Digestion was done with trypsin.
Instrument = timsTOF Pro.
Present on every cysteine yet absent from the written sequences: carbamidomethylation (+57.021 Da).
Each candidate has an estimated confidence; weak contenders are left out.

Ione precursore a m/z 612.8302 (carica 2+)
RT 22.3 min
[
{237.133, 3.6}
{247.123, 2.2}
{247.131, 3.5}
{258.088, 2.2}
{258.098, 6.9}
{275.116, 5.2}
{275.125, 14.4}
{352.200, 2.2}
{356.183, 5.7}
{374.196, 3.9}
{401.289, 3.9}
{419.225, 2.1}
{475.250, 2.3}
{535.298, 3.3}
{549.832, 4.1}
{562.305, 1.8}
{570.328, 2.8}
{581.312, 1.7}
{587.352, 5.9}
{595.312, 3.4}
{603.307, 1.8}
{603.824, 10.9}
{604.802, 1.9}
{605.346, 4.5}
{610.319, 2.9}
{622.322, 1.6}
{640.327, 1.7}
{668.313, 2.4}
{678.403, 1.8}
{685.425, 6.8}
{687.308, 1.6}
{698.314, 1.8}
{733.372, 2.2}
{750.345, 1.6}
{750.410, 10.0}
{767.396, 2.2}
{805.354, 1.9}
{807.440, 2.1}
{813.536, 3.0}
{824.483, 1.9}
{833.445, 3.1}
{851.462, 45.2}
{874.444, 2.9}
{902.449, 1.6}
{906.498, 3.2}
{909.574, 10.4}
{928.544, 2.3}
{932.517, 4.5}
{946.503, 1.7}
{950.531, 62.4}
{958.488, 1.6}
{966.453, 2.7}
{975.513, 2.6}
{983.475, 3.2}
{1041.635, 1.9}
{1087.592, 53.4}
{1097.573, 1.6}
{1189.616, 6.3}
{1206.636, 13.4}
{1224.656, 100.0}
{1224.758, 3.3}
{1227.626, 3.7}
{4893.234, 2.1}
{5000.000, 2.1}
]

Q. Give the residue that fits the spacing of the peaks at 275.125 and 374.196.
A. A difference of 99.071 is observed; it matches valine (V), residue mass 99.068.

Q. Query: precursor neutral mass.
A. By the relation M = (m/z − 1.00728) × 2, M is 1223.646 Da.

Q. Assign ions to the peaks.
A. 401.289 is y3 +LLR, 587.352 is y5 +GE, 750.410 is y6 +Y, 851.462 is y7 +T, 950.531 is y8 +V, 1087.592 is y9 +H, 275.125 is b2 +HH, 374.196 is b3 +V, 570.328 is y5-17, 833.445 is y7-18, 932.517 is y8-18, 535.298 is y9-18^2, 356.183 is b3-18, 247.131 is a2, 603.824 is parent-18^2, 1224.656 is parent, 237.133 is int(HV)

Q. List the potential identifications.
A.
* HHVTYGELLR, probability 99%

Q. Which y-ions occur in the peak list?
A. y3, y5, y6, y7, y8 and y9.

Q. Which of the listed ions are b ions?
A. b2 and b3.

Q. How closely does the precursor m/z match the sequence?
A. From the calculated m/z, 612.8278, an error of +3.9 ppm follows.